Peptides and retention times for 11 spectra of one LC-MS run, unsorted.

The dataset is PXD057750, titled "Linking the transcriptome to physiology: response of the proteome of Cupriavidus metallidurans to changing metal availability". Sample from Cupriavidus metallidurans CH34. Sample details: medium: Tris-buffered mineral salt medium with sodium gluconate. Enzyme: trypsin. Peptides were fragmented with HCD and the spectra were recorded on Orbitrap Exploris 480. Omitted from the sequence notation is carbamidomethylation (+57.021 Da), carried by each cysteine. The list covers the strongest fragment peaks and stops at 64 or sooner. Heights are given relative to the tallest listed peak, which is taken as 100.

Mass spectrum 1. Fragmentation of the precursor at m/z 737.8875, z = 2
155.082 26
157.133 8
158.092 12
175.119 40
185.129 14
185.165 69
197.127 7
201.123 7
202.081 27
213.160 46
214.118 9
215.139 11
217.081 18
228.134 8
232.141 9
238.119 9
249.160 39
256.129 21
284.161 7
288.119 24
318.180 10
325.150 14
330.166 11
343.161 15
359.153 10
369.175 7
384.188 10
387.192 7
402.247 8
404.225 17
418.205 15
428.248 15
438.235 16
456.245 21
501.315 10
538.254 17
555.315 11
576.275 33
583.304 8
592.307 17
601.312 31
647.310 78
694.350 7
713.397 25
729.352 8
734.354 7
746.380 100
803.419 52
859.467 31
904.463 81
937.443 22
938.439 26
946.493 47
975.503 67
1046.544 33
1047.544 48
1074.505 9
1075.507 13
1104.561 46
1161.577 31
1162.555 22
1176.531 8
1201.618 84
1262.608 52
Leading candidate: VLTDAATGNMVQVR
Posterior probability: 99%
Explained peaks: y1 (175.119), y3 (402.247), y4 (501.315), y7 (803.419), y8 (904.463), y9 (975.503), y10 (1046.544), y11 (1161.577), y12 (1262.608), b2 (213.160), y1-NH3 (158.092), a2 (185.165), int TDA (288.119), int LTD (330.166), int TDAA (359.153)
Elution time: 62.5 minutes

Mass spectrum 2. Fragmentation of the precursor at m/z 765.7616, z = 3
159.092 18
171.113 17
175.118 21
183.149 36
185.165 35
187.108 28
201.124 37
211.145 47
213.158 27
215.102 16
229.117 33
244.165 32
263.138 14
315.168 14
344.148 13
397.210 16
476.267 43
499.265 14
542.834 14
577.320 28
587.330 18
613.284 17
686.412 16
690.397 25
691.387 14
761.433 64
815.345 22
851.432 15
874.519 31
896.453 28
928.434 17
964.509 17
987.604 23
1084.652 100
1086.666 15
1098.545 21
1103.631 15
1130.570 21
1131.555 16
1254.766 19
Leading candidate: VESDDPTALIGLPLIALTGMLR
Posterior probability: 99%
Explained peaks: y1 (175.118), y4 (476.267), y5 (577.320), y6 (690.397), y7 (761.433), y8 (874.519), y9 (987.604), y10 (1084.652), y10²⁺ (542.834), y12 (1254.766), b2 (229.117), b8 (815.345), b9 (928.434), b11 (1098.545), a2 (201.124), int IG (171.113), int LP-CO (183.149), int LP (211.145)
Elution time: 174.1 minutes

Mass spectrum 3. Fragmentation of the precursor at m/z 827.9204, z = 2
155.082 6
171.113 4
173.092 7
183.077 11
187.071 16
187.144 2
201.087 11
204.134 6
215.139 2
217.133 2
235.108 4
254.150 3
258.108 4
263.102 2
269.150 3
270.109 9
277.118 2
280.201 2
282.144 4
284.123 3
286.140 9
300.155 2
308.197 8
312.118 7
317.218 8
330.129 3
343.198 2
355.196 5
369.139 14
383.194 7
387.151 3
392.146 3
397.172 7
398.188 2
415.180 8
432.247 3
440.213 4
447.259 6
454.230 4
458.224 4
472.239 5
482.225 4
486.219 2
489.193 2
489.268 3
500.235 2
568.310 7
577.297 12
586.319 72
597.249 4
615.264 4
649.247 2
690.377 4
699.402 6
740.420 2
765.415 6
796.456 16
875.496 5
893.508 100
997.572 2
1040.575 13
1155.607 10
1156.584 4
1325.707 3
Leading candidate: EAEGLDFPPLPGDLGK
Posterior probability: 99%
Explained peaks: y2 (204.134), y3 (317.218), y4 (432.247), y5 (489.268), y6 (586.319), y7 (699.402), y8 (796.456), y9 (893.508), y9²⁺ (447.259), y10 (1040.575), y11 (1155.607), y13 (1325.707), b2 (201.087), b3 (330.129), b4 (387.151), b5 (500.235), b6 (615.264), y5-NH3 (472.239), y6-H2O (568.310), y9-H2O (875.496), b2-H2O (183.077), b3-H2O (312.118), b4-H2O (369.139), b5-H2O (482.225), b6-H2O (597.249), a2 (173.092), int PG (155.082), int GL (171.113), int EG (187.071), int DF-CO (235.108), int AEG (258.108), int DF (263.102), int PGD (270.109), int EGL-H2O (282.144), int GLD (286.140), int EGL (300.155), int PPL (308.197), int LPGD (383.194), int EGLD (415.180), int PGDLG (440.213), int PPLPGD (577.297)
Elution time: 120.2 minutes

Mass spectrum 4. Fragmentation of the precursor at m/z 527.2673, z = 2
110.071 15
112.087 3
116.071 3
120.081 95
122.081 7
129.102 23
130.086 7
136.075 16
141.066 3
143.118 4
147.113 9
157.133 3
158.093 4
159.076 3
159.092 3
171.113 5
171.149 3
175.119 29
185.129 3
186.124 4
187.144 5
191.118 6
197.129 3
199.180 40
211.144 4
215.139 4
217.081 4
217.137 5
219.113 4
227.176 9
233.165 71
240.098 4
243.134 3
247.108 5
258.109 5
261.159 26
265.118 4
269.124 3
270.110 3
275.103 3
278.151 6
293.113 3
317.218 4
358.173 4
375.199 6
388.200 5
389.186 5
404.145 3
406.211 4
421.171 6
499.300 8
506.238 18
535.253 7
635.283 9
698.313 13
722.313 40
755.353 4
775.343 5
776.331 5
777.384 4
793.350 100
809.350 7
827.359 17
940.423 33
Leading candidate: LLEYEQMK
Posterior probability: 99%
Explained peaks: y1 (147.113), y2 (278.151), y3 (406.211), y4 (535.253), y5 (698.313), y6 (827.359), b2 (227.176), y1-H2O (129.102), y1-NH3 (130.086), y3-H2O (388.200), y3-NH3 (389.186), y6-H2O (809.350), a2 (199.180), Imm-Y (136.075)
Another precursor seems to contribute: LFASEMAER [z=2] - y1 (175.119), b2 (261.159), y3 (375.199), y4 (506.238), y5 (635.283), y6 (722.313), y7 (793.350), y8 (940.423)
Elution time: 48.6 minutes

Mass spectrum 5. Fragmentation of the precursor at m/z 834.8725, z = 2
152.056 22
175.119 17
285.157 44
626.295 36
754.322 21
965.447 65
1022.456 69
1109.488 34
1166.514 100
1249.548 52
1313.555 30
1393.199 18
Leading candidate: LGNAM(ox)GSGPNQSNYSR
Posterior probability: 99%
Explained peaks: y1 (175.119), y5 (626.295), y8 (965.447), y9 (1022.456), y10 (1109.488), y11 (1166.514), y12 (1313.555), b3 (285.157)
Elution time: 23.2 minutes

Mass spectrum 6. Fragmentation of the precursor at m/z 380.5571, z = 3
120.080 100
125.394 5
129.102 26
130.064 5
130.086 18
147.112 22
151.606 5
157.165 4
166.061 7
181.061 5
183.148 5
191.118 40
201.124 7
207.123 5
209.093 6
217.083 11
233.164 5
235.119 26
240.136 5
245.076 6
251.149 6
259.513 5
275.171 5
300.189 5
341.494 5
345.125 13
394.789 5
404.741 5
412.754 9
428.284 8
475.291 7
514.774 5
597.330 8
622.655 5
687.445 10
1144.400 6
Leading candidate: AFPHLVSLQK
Posterior probability: 99%
Explained peaks: y1 (147.112), y2 (275.171), y4 (475.291), y6 (687.445), y7²⁺ (412.754), y1-H2O (129.102), y1-NH3 (130.086), a2 (191.118), int SL (201.124), int PH-CO (207.123), int PH (235.119), int HL (251.149), int LVS (300.189), Imm-F (120.080)
Elution time: 67.3 minutes

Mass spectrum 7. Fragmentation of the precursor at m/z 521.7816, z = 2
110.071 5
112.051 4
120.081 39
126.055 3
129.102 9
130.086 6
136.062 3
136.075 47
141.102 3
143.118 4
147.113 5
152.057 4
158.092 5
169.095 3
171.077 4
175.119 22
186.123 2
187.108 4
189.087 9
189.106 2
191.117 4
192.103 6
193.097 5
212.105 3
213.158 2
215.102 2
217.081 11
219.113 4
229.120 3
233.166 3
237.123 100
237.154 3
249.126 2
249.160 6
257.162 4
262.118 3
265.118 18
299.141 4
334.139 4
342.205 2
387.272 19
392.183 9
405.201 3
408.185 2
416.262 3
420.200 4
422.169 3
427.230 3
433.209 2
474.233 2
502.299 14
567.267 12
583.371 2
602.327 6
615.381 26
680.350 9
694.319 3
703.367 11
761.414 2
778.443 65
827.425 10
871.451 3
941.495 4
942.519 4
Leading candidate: TYYLDLVR
Posterior probability: 99%
Explained peaks: y1 (175.119), y3 (387.272), y4 (502.299), y5 (615.381), y6 (778.443), b2 (265.118), y1-NH3 (158.092), y2-NH3 (257.162), y6-NH3 (761.414), a2 (237.123), int LV (213.158), int LD (229.120), int LDL (342.205), int YLD (392.183), Imm-Y (136.075)
Another precursor seems to contribute: SEFLFMNR [z=2] - b2 (217.081), y3 (420.200), y4 (567.267), y5 (680.350), y6 (827.425)
Elution time: 84.0 minutes

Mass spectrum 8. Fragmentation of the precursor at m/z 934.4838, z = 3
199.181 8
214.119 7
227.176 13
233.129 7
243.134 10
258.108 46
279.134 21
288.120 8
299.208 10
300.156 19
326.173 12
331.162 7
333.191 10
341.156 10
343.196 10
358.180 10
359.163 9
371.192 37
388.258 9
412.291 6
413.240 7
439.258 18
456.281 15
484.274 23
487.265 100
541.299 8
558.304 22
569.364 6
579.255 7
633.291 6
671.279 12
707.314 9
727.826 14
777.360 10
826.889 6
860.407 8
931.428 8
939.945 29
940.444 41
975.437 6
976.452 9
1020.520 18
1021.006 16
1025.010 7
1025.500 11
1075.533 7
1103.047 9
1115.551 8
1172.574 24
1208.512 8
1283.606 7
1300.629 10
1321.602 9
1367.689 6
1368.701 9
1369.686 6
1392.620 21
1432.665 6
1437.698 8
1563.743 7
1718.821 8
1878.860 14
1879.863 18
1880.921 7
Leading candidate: AGELLLGVGIPTDQHQGPMSEIAPGWK
Posterior probability: 99%
Explained peaks: y2 (333.191), y4 (487.265), y5 (558.304), y10 (1115.551), y11 (1172.574), y12 (1300.629), y13 (1437.698), y17 (1878.860), y17²⁺ (939.945), y19²⁺ (1025.010), y21²⁺ (1103.047), b3 (258.108), b4 (371.192), b5 (484.274), y12-NH3 (1283.606), y17-NH3²⁺ (931.428), a4 (343.196), a5 (456.281), int LL-CO (199.181), int GVG (214.119), int LL (227.176), int EL (243.134), int GEL (300.156), int GELL (413.240), int PTDQH (579.255), int PTDQHQ (707.314), y17²⁺ isotope (940.444), y17 isotope (1879.863)
Elution time: 131.5 minutes

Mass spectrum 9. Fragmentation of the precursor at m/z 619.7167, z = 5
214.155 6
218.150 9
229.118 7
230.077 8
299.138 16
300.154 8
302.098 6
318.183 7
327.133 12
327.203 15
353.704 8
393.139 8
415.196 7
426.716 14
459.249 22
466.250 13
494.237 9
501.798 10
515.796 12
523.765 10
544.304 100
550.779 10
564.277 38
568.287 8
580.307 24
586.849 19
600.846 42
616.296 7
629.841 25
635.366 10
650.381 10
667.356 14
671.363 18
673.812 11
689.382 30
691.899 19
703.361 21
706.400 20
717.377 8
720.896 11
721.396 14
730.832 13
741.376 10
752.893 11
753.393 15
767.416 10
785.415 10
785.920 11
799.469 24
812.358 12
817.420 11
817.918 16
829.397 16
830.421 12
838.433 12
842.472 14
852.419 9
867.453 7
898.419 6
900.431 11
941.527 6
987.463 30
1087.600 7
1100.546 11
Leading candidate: LRVEHAPNLGIVTAYNDMLSAHQPYER
Posterior probability: 99%
Explained peaks: y4 (564.277), y6 (829.397), y6²⁺ (415.196), y7 (900.431), y8 (987.463), y8²⁺ (494.237), y9 (1100.546), y9²⁺ (550.779), y10²⁺ (616.296), y11²⁺ (673.812), y12²⁺ (730.832), y13²⁺ (812.358), b5 (635.366), b5²⁺ (318.183), b6 (706.400), b6²⁺ (353.704), b8²⁺ (459.249), b9²⁺ (515.796), b10 (1087.600), b10²⁺ (544.304), b11²⁺ (600.846), b12²⁺ (650.381), b19³⁺ (703.361), b6-NH3 (689.382), b13-H2O²⁺ (691.899), int VE (229.118), int ND (230.077), int YND (393.139)
Elution time: 102.0 minutes

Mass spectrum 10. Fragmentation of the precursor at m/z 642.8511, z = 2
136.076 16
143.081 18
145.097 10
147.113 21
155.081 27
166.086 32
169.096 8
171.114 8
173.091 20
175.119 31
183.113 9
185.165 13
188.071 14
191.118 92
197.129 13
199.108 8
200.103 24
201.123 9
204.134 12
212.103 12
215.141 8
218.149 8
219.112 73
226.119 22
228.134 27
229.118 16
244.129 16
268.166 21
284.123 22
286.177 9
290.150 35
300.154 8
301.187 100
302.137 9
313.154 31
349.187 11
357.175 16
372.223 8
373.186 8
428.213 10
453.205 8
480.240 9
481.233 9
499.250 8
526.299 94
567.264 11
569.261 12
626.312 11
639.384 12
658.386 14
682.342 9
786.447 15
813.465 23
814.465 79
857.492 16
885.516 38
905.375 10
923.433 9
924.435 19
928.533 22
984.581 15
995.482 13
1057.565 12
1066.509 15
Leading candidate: AGVEAAFLPGAPGK
Posterior probability: 99%
Explained peaks: y1 (147.113), y2 (204.134), y3 (301.187), y4 (372.223), y6 (526.299), y7 (639.384), y8 (786.447), y9 (857.492), y10 (928.533), y11 (1057.565), b3 (228.134), b4 (357.175), b5 (428.213), b6 (499.250), int PGA (226.119), int LPG (268.166), int VEA (300.154)
Another precursor seems to contribute: AFAAGADISMMAK [z=2] - y2 (218.149), b2 (219.112), b3 (290.150), y3 (349.187), y5 (567.264), y9 (923.433)
Elution time: 78.1 minutes

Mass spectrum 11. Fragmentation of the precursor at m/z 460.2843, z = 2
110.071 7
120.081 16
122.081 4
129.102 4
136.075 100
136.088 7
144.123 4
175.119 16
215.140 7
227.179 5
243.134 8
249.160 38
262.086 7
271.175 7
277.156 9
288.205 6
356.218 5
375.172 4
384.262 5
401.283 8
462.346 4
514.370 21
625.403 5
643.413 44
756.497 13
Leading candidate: YLEILLR
Posterior probability: 99%
Explained peaks: y1 (175.119), y2 (288.205), y3 (401.283), y4 (514.370), y5 (643.413), y6 (756.497), b2 (277.156), y2-NH3 (271.175), y3-NH3 (384.262), y5-H2O (625.403), a2 (249.160), int LE-CO (215.140), int LE (243.134), int LEI (356.218), Imm-Y (136.075)
Elution time: 95.7 minutes